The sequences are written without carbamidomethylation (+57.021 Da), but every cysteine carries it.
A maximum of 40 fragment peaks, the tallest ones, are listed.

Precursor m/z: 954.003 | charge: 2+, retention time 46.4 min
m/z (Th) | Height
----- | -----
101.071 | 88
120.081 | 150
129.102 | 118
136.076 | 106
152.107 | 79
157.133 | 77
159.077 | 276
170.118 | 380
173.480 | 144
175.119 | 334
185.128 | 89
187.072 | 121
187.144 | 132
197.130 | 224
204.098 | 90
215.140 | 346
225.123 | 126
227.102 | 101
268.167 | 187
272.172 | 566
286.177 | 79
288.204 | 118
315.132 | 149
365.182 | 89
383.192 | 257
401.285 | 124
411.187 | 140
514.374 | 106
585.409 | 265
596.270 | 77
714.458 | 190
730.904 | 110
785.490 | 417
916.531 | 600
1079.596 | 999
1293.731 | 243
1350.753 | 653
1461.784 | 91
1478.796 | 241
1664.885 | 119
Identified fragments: 101.071 [imm(Q)], 136.076 [imm(Y)], 157.133 [internal AL-28], 159.077 [internal DA-28], 175.119 [y1], 185.128 [internal AL], 187.072 [internal DA], 215.140 [a2], 225.123 [b2-18], 288.204 [y2], 315.132 [internal DAQ], 401.285 [y3], 411.187 [b4-18], 514.374 [y4], 585.409 [y5], 596.270 [b6-18], 714.458 [y6], 730.904 [y12-18^2], 785.490 [y7], 916.531 [y8], 1079.596 [y9], 1293.731 [y10], 1350.753 [y11], 1461.784 [y12-17], 1478.796 [y12], 1664.885 [y14]
Matches:
- EIDAQGK(+86.04)YMAEALLLR	good, 90%
Calculated mass: 1905.9870 Da
Backbone bonds with an ion: 13 of 15
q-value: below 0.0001
Stretches of unproven order: E1-I2, D3-A4

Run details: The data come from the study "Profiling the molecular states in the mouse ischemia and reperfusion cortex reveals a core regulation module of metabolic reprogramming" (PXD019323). Sample species: Mus musculus. The study examines how lactate accumulating during the ischemia stage of ischemic stroke affects brain injury through protein lysine lactylation. Label-free proteome and lactylproteome profiling compared mouse ischemic cortex from sham mice, mice after 6 h ischemia, and mice after 1.5 h ischemia plus 24 h reperfusion, with three replicates per group. Digest: trypsin. Fragmentation was carried out by HCD, with Q Exactive Plus as the instrument.